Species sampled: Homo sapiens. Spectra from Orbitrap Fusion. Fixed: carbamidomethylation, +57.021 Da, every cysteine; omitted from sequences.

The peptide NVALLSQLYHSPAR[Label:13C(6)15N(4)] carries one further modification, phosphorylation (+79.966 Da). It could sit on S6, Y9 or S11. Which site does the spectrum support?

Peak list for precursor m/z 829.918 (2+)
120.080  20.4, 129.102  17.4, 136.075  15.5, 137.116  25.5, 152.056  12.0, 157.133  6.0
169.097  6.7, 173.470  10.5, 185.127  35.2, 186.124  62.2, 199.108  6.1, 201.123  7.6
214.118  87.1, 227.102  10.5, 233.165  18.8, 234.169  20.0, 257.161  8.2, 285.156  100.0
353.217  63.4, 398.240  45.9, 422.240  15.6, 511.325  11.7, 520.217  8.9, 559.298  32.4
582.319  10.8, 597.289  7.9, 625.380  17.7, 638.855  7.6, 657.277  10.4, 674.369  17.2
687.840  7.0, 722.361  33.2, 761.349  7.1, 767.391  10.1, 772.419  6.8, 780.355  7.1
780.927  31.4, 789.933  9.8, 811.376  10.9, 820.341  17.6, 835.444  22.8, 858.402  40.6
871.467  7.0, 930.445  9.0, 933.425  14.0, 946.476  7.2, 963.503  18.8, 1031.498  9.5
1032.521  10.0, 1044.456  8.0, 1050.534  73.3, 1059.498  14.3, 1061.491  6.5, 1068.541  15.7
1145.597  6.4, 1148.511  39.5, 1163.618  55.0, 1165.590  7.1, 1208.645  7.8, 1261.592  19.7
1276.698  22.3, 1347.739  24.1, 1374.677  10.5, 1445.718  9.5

The ions y4 at 520.217 and y5 at 657.277 fit S11 and not Y9. Looking at y5 at 657.277, y6 at 820.341 and y7 at 933.425, the match is with S11, not with S6. The peptide is NVALLSQLYHS[Phospho]PAR[Label:13C(6)15N(4)], with the modification on S11.

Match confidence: high
Peak assignments: immonium Y at 136.075 | int PA at 169.097 | y1 at 185.127 | a2 at 186.124 | int LS at 201.123 | b2 at 214.118 | a3 at 257.161 | b3 at 285.156 | y3 at 353.217 | b4 at 398.240 | y4-H3PO4 at 422.240 | b5 at 511.325 | y4 at 520.217 | y5-H3PO4 at 559.298 | y10-H3PO4^2 at 582.319 | y11-H3PO4^2 at 638.855 | y5 at 657.277 | y12-H3PO4^2 at 674.369 | y11^2 at 687.840 | y6-H3PO4 at 722.361 | p-H3PO4^2 at 780.927 | y6 at 820.341 | y7-H3PO4 at 835.444 | y7 at 933.425 | y8-H3PO4 at 963.503 | y8-NH3 at 1044.456 | y9-H3PO4 at 1050.534 | y8 at 1061.491 | y9 at 1148.511 | y10-H3PO4 at 1163.618 | b11-H3PO4 at 1208.645 | y10 at 1261.592 | y11-H3PO4 at 1276.698 | y12-H3PO4 at 1347.739 | y11 at 1374.677 | y12 at 1445.718